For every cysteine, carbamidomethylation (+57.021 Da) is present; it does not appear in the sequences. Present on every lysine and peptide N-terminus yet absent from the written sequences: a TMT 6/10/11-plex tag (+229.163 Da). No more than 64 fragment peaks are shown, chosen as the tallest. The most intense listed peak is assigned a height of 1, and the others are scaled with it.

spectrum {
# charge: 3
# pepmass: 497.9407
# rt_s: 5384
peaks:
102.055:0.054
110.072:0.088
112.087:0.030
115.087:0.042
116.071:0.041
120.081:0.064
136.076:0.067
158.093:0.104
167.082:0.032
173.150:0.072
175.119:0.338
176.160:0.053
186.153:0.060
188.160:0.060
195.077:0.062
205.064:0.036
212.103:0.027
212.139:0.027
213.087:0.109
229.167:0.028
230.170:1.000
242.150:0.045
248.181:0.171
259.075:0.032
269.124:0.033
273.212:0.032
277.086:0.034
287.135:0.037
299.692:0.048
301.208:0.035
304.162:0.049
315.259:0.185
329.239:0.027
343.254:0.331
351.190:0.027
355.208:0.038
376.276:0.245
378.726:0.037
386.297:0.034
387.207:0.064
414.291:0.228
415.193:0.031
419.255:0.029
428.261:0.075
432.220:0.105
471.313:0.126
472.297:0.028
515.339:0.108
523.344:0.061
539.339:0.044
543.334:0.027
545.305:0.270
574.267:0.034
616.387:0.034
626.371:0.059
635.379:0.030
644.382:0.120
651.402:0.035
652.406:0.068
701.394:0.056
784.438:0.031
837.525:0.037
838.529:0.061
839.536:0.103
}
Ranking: {"LATEM(ox)GVLQER": "99%"}
Modified residues: oxidation on M5
Precursor mass error: +2.5 ppm
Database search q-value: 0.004
Source protein: ATP synthase subunit beta, chloroplastic (atpB, Q4G3C8)
Residues the ladder does not order: G6-V7
What each peak is:
y1: 175.12
y2: 304.16
y3: 432.22
y4: 545.31
y6: 701.39
b1: 343.25
b2: 414.29
b3: 515.34
b4: 644.38
y1-NH3: 158.09
y2-NH3: 287.14
y3-NH3: 415.19
b4-H2O: 626.37
b6-CH4SO: 784.44
a1: 315.26
a2: 386.30
a4: 616.39
immonium E: 102.06
immonium R-NH3: 112.09
whole tag: 230.17

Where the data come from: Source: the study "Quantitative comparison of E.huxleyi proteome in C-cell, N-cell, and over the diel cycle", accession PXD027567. Organism of origin: Emiliania huxleyi. The protease here was trypsin. Instrument: Q Exactive HF, HCD.